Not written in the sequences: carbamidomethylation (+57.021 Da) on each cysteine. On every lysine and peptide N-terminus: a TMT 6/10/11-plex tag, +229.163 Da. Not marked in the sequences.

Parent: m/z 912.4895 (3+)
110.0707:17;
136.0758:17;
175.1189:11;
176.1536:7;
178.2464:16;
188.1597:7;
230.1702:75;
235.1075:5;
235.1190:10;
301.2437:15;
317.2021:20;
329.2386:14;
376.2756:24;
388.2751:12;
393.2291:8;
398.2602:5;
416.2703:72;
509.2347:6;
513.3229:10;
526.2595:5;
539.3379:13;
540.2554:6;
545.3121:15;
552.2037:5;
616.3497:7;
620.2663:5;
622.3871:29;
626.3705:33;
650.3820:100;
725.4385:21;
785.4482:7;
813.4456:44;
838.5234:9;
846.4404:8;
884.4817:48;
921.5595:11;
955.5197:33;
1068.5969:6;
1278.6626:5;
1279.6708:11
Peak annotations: 376.2756 y(1); 539.3379 y(2); 626.3705 y(3); 725.4385 y(4); 838.5234 y(5); 317.2021 b(1); 416.2703 b(2); 513.3229 b(3); 650.3820 b(4); 813.4456 b(5); 884.4817 b(6); 955.5197 b(7); 1068.5969 b(8); 921.5595 y(6)-CH4SO; 398.2602 b(2)-H2O; 388.2751 a(2); 622.3871 a(4); 785.4482 a(5); 235.1075 internal YA; 235.1190 internal PH; 540.2554 internal PHYAA; 110.0707 imm(H); 136.0758 imm(Y); 230.1702 cleaved tag
First choice: SVPHYAAIEPDGNGLM(+15.99)IVSYK
P(correct): 0.99
Mods: oxidation on M16
Chemical formula: C118[13C]8H197N27[15N]2O36S
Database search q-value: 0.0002
Protein match: NudC domain-containing protein 1 (NUDCD1, Q96RS6)
Protein positions: 230-250
Taxon: Homo sapiens
Neutral mass: 2734.447 Da

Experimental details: The biological material was derived from Homo sapiens. Conditions of this sample: material: secretome (cell culture supernatant). enzyme=trypsin. Instrument | Q Exactive.